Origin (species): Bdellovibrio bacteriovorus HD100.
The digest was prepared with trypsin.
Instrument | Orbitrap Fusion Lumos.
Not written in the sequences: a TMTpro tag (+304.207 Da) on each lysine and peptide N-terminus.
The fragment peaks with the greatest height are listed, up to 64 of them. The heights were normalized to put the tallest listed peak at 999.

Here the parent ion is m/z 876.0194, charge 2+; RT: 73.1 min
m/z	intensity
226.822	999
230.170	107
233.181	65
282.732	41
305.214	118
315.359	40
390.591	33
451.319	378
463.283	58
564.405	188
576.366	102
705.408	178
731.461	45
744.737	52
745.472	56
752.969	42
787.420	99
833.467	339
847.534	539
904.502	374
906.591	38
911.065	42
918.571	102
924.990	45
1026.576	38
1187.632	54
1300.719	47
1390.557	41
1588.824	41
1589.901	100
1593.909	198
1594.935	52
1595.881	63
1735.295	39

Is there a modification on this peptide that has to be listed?
None.

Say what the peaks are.
451.319	y1
564.405	y2
847.534	y4
918.571	y5
463.283	b2
576.366	b3
705.408	b4
833.467	b5
904.502	b6
1187.632	b8
1300.719	b9
305.214	cleaved tag

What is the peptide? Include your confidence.
1. GTLEQAPWIK, 99%